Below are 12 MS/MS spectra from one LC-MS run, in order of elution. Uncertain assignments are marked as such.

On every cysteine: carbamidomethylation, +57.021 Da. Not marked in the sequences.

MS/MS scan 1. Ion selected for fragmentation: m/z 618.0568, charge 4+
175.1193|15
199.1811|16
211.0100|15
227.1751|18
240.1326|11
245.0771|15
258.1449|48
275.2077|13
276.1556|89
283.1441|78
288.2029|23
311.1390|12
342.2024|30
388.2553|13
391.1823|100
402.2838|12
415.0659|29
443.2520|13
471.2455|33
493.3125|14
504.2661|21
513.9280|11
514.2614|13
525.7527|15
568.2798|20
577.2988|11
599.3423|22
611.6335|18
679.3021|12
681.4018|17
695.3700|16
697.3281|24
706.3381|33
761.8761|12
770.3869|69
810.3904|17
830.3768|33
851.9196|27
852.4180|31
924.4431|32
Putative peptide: VTRPVQQPEGNKDDEEEDVRK selected as M+1
Reliability: 0.60
Competing matches: none found
Marked peaks: 402.2838 -> y3; 681.4018 -> b6; 830.3768 -> y14++

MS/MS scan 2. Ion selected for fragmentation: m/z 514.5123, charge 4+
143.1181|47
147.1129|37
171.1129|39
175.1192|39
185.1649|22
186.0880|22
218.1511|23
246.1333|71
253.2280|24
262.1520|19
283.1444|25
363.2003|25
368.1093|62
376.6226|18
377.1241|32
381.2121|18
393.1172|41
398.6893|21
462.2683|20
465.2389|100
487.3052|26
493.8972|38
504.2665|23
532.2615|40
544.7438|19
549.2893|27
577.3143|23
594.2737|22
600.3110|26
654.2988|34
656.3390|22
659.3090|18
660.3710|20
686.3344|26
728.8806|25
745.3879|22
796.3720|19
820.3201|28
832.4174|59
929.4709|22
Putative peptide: GQ(deam)GAGGGLSGLALKNM(ox)QDHVK
Reliability: 0.30
Competing matches: none found
Marked peaks: 147.1129 -> y1; 600.3110 -> y10++; 728.8806 -> y13++

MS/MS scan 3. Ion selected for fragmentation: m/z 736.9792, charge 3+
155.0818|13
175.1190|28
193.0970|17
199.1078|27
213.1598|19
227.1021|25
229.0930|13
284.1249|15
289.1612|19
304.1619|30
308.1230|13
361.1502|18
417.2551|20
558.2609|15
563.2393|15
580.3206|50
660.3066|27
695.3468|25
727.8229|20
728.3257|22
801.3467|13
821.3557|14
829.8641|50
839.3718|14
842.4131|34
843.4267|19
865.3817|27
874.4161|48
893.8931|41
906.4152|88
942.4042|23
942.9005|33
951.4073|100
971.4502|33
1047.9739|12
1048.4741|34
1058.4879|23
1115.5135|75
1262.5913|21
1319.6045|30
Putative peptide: SGYN(-nh3)GAGDGQGFGSEFDYKNR
Reliability: 0.60
Competing matches: SGYNGAGDGQ(-nh3)GFGSEFDYKNR [0.10]
Marked peaks, assuming the first: 175.1190 -> y1; 289.1612 -> y2; 308.1230 -> b3; 417.2551 -> y3; 558.2609 -> y9++; 580.3206 -> y4; 660.3066 -> y11++; 695.3468 -> y5; 801.3467 -> y14-H2O++; 829.8641 -> y15-H2O++; 842.4131 -> y6; 865.3817 -> y16-H2O++; 893.8931 -> y17-H2O++; 942.4042 -> y18-H2O++; 942.9005 -> y18-NH3++; 951.4073 -> y18++; 971.4502 -> y7; 1058.4879 -> y8; 1115.5135 -> y9; 1262.5913 -> y10; 1319.6045 -> y11

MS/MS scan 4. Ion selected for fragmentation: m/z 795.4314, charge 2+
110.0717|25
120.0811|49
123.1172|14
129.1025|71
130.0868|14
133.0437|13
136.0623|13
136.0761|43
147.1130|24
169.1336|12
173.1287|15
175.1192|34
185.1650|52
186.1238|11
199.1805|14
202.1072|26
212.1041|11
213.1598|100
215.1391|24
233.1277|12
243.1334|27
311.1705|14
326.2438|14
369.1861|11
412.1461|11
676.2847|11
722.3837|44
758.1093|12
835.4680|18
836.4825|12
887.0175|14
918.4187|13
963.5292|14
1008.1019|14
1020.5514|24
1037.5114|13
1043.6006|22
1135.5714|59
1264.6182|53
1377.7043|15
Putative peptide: VLIEN(deam)GGAIGVEYVR
Reliability: 0.99
Competing matches: none found
Marked peaks: 136.0761 -> immonium Y; 175.1192 -> y1; 185.1650 -> a2; 213.1598 -> b2; 215.1391 -> internal-IE-CO; 243.1334 -> internal-IE; 326.2438 -> b3; 722.3837 -> y6; 835.4680 -> y7; 963.5292 -> y9; 1020.5514 -> y10; 1135.5714 -> y11; 1264.6182 -> y12; 1377.7043 -> y13

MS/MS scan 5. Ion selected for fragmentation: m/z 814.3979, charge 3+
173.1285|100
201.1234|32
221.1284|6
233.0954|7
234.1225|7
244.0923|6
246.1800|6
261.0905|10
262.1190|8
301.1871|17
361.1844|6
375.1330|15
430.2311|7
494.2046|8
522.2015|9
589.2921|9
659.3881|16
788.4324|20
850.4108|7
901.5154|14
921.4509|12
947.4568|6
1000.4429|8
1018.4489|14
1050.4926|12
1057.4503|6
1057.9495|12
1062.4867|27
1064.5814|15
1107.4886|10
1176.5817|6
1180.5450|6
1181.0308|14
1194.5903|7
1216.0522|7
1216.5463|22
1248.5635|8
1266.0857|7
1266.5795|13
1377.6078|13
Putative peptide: FTAQREN(deam)VDWEYLEGAWVVK
Reliability: 0.50
Competing matches: FTAQ(deam)RENVDWEYLEGAWVVK [0.35]
Marked peaks, assuming the first: 173.1285 -> y3++; 221.1284 -> a2; 246.1800 -> y2; 659.3881 -> y6; 788.4324 -> y7; 901.5154 -> y8; 947.4568 -> b8; 1062.4867 -> b9; 1064.5814 -> y9; 1248.5635 -> b10; 1377.6078 -> b11

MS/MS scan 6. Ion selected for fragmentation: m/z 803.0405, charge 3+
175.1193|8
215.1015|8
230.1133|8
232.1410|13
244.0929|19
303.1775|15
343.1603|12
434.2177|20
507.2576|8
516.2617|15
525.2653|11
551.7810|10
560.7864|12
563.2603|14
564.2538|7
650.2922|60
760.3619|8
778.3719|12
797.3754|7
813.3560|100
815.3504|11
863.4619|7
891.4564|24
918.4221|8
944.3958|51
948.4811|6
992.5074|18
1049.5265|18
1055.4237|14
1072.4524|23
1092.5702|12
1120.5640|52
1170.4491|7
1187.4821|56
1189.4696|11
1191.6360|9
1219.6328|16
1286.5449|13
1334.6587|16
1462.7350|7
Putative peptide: EYRDLTLTGAVDQMYSEMAGR selected as M+1
Reliability: 0.99
Competing matches: none found
Marked peaks: 175.1193 -> y1; 215.1015 -> internal-VD; 230.1133 -> internal-TGA; 232.1410 -> y2; 244.0929 -> internal-DQ; 303.1775 -> y3; 343.1603 -> internal-VDQ; 434.2177 -> y4; 516.2617 -> b9-H2O++; 525.2653 -> b9++; 551.7810 -> b10-H2O++; 560.7864 -> b10++; 563.2603 -> y5; 650.2922 -> y6; 760.3619 -> b6-H2O; 778.3719 -> b6; 797.3754 -> b14++; 813.3560 -> y7; 863.4619 -> a7; 891.4564 -> b7; 944.3958 -> y8; 992.5074 -> b8; 1049.5265 -> b9; 1055.4237 -> y9-NH3; 1072.4524 -> y9; 1092.5702 -> a10; 1120.5640 -> b10; 1170.4491 -> y10-NH3; 1187.4821 -> y10; 1191.6360 -> a11; 1219.6328 -> b11; 1286.5449 -> y11; 1334.6587 -> b12

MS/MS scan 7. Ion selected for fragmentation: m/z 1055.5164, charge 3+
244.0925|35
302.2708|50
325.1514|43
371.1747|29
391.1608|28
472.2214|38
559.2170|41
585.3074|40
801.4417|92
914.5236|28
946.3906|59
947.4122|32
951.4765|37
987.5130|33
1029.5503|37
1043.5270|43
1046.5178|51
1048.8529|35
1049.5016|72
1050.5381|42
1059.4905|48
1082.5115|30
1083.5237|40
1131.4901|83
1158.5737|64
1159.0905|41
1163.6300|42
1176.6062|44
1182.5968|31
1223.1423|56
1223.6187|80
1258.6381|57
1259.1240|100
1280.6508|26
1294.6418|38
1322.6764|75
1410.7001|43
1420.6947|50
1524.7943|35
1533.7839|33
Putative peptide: QDFQGAAECALAQVVGGRDQTWEGLLSGAK selected as M+2
Reliability: 0.30
Competing matches: none found
Marked peaks: 244.0925 -> b2; 391.1608 -> b3; 559.2170 -> b5-NH3; 1048.8529 -> prec-H2O+++; 1158.5737 -> y22++; 1258.6381 -> y24++; 1322.6764 -> y26++

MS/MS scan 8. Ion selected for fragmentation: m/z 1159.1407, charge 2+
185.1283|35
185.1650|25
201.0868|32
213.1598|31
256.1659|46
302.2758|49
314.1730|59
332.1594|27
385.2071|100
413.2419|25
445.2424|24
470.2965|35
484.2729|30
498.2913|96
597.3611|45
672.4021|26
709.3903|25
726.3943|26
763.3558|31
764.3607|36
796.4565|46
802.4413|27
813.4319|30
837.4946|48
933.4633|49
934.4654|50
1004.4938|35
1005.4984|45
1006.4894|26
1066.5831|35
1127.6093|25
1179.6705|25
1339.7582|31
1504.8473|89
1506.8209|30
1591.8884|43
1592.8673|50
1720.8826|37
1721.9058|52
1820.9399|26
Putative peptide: ALAELVESPEVITQKPSFIVF
Reliability: 0.99
Competing matches: none found
Marked peaks: 185.1283 -> b2; 185.1650 -> internal-LV-CO; 201.0868 -> internal-AE; 213.1598 -> internal-LV; 256.1659 -> b3; 314.1730 -> internal-LAE; 332.1594 -> internal-PSF; 385.2071 -> b4; 413.2419 -> internal-AELV; 445.2424 -> internal-PSFI; 470.2965 -> a5; 498.2913 -> b5; 597.3611 -> b6; 709.3903 -> y6; 726.3943 -> b7; 813.4319 -> b8; 837.4946 -> y7; 1066.5831 -> y9; 1179.6705 -> y10; 1504.8473 -> y13; 1591.8884 -> y14; 1720.8826 -> y15

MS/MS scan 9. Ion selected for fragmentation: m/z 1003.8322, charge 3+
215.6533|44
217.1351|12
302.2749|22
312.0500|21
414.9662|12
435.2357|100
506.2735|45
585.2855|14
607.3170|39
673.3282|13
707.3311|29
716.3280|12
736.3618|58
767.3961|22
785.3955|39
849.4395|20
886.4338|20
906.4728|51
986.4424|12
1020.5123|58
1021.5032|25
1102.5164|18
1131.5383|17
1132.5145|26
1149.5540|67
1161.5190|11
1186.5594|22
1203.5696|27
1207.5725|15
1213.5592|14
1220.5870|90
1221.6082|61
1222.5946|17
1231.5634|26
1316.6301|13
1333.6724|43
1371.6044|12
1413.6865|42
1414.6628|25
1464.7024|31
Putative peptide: LLDQDTVTSEELSLMIAENGIETAPYR selected as M+1
Reliability: 0.99
Competing matches: none found
Marked peaks: 435.2357 -> y3; 506.2735 -> y4; 585.2855 -> b5; 607.3170 -> y5; 736.3618 -> y6; 767.3961 -> b7-H2O; 785.3955 -> b7; 849.4395 -> y7; 906.4728 -> y8; 1020.5123 -> y9; 1102.5164 -> b10; 1131.5383 -> y10-H2O; 1132.5145 -> y10-NH3; 1149.5540 -> y10; 1203.5696 -> y11-NH3; 1213.5592 -> b11-H2O; 1220.5870 -> y11; 1231.5634 -> b11; 1316.6301 -> y12-NH3; 1333.6724 -> y12; 1413.6865 -> b13-H2O; 1414.6628 -> b13-NH3; 1464.7024 -> y13

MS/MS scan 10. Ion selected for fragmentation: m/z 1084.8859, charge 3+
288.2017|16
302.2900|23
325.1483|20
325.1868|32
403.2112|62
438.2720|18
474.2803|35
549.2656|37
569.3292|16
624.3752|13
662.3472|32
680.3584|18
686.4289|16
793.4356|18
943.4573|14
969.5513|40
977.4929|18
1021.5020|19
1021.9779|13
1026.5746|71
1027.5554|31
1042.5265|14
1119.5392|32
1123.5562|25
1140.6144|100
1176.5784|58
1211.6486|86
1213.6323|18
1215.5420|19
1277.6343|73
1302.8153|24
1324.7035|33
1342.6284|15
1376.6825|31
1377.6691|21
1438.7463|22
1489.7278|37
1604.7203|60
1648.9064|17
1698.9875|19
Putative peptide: KPLIGDGDM(ox)VGDAGFDPLNLANGPADLVWLR
Reliability: 0.90
Competing matches: none found
Marked peaks: 288.2017 -> y2; 325.1868 -> internal-PLN; 438.2720 -> internal-PLNL; 474.2803 -> y3; 624.3752 -> b6; 686.4289 -> y5; 943.4573 -> b9; 969.5513 -> y8; 1021.5020 -> b20++; 1026.5746 -> y9; 1042.5265 -> b10; 1140.6144 -> y10; 1211.6486 -> y11; 1277.6343 -> y24-H2O++; 1342.6284 -> b14; 1604.7203 -> b16; 1648.9064 -> y15

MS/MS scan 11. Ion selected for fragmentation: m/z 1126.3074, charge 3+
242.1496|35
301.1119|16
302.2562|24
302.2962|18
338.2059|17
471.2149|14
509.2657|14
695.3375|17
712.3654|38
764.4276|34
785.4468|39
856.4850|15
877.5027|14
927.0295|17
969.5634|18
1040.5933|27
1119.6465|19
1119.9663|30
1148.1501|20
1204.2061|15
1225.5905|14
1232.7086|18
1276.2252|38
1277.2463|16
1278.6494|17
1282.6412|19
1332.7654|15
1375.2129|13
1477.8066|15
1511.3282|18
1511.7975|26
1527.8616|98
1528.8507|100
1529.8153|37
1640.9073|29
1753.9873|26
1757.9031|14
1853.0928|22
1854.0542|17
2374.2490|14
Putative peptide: QILGNGQLSGLN(deam)VGAVVILPEGFKLAPNNLISK selected as M+2
Reliability: 0.85
Competing matches: none found
Marked peaks: 242.1496 -> b2; 338.2059 -> b3-NH3; 509.2657 -> b5-NH3; 764.4276 -> y14++; 785.4468 -> y7; 856.4850 -> y8; 877.5027 -> y16++; 969.5634 -> y9; 1040.5933 -> y20++; 1119.6465 -> prec-H2O+++; 1119.9663 -> prec-NH3+++; 1204.2061 -> y23++; 1232.7086 -> y24++; 1276.2252 -> y25++; 1278.6494 -> b13-NH3; 1332.7654 -> y26++; 1527.8616 -> y14; 1640.9073 -> y15; 1753.9873 -> y16; 1853.0928 -> y17

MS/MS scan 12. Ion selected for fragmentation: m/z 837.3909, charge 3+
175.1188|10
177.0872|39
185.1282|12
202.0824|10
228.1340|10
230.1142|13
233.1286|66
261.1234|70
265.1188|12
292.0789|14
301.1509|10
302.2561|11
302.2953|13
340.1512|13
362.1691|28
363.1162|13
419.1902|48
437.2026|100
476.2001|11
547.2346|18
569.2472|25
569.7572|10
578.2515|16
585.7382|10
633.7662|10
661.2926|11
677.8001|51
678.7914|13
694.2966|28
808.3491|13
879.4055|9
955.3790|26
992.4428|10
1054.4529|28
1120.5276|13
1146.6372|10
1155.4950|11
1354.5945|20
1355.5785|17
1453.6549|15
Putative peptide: LAMCAFGGM(ox)VTQAVLTNSGFPYTG selected as M+1
Reliability: 0.99
Competing matches: none found
Marked peaks: 177.0872 -> y2; 185.1282 -> b2; 202.0824 -> internal-NS; 230.1142 -> internal-TQ; 233.1286 -> internal-PY-CO; 261.1234 -> internal-PY; 265.1188 -> internal-YT; 292.0789 -> internal-MC; 301.1509 -> internal-TQA; 340.1512 -> y3; 362.1691 -> internal-PYT; 363.1162 -> internal-AMC; 419.1902 -> y4-H2O; 437.2026 -> y4; 476.2001 -> b4; 547.2346 -> b5; 694.2966 -> b6; 808.3491 -> b8; 955.3790 -> b9; 1054.4529 -> b10; 1155.4950 -> b11; 1354.5945 -> b13; 1453.6549 -> b14

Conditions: The sample was prepared from Ectocarpus siliculosus. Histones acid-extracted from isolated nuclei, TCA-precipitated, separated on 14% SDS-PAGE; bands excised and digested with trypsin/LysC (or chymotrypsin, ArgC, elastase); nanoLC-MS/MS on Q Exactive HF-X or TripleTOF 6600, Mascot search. Sample details: strain: Ec32; material: histones from isolated nuclei; extract: acid-extracted histones, SDS-PAGE gel band, protease digest. Digestion protease: trypsin. Fragmentation: HCD; instrument: Q Exactive HF-X.